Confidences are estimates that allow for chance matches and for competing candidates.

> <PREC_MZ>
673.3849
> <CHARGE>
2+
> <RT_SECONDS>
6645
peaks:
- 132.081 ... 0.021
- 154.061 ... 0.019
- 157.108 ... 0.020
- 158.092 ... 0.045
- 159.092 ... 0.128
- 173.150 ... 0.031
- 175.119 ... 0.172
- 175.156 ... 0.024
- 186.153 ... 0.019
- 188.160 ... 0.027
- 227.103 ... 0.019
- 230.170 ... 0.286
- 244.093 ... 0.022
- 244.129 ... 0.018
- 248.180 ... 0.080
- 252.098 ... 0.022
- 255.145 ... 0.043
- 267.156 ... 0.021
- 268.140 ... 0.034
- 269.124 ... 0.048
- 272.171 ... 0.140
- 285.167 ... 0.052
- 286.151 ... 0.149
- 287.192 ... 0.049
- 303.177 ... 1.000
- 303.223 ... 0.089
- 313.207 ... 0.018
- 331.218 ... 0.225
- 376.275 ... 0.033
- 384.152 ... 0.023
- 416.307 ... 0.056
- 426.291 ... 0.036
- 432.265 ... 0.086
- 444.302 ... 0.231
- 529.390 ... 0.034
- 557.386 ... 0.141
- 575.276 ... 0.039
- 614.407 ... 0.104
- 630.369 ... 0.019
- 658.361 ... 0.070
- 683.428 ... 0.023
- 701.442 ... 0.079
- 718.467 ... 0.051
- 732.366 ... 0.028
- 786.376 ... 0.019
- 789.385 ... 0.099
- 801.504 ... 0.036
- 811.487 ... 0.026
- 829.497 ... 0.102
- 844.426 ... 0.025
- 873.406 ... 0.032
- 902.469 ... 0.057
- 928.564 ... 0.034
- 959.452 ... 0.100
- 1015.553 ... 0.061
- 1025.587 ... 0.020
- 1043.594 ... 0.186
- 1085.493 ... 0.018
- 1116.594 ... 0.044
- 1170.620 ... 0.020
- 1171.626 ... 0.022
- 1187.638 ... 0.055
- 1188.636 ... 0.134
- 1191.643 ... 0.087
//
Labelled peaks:
y1: 175.119
y2: 303.177
y6: 732.366
y7: 789.385
y8: 902.469
y9: 1015.553
b1: 331.218
b2: 444.302
b3: 557.386
b4: 614.407
b5: 701.442
b6: 829.497
b7: 928.564
b8: 1043.594
y1-H2O: 157.108
y1-NH3: 158.092
y2-H2O: 285.167
y2-NH3: 286.151
b2-H2O: 426.291
b5-H2O: 683.428
b6-H2O: 811.487
b8-H2O: 1025.587
a1: 303.223
a2: 416.307
a3: 529.390
a6: 801.504
int(DQ): 244.093
cleaved tag: 230.170
Peptide call: (tmt)-TLLGSQVDQR [0.99]
Formula: C54[13C]4H101N16[15N]O19
Monoisotopic mass: 1344.7564 Da
Precursor error: -0.9 ppm
Protein's organism: Homo sapiens

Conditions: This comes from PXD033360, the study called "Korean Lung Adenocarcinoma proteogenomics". Biological source: Homo sapiens. Sample conditions: material: lung tissue; clinical group: never-smoker lung adenocarcinoma without EGFR or ALK alteration; extract: tryptic peptides, high-pH reversed-phase fraction, global proteome; fraction: 4. Peptides were produced with trypsin as the protease. The fragmentation method was HCD, and the measurements were made on Q Exactive.